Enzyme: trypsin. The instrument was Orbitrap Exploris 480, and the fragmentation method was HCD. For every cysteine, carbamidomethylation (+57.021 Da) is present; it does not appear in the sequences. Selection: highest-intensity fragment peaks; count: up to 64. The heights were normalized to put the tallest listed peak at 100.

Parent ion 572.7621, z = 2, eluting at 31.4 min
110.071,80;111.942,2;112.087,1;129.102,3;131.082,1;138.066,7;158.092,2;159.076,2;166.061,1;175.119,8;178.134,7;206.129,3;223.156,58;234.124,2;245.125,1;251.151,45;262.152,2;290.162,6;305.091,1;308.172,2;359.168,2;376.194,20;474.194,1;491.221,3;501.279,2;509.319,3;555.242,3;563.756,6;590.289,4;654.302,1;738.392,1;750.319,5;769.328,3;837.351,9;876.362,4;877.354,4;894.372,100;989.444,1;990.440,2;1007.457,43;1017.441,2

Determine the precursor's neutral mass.
1143.510 Da, calculated as (m/z − 1.00728) × 2.

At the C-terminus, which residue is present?
R = arginine.

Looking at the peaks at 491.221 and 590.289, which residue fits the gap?
Peak-to-peak difference 99.068; matches valine (V), residue mass 99.068.

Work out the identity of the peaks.
mz,ion
110.071,immonium H
112.087,immonium R-NH3
158.092,y1-NH3
175.119,y1
223.156,a2
245.125,y2-NH3
251.151,b2
262.152,y2
290.162,b3-H2O
305.091,int. GSC
308.172,b3
359.168,y3-NH3
376.194,y3
474.194,y4-NH3
491.221,y4
563.756,p-H2O++
590.289,y5
654.302,b6
750.319,y6
769.328,b7
837.351,y7
876.362,y8-H2O
877.354,y8-NH3
894.372,y8
989.444,y9-H2O
990.440,y9-NH3
1007.457,y9

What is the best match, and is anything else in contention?
HLGSCVDNSR
Posterior probability: 0.99

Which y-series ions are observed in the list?
y1, y2, y3, y4, y5, y6, y7, y8 and y9.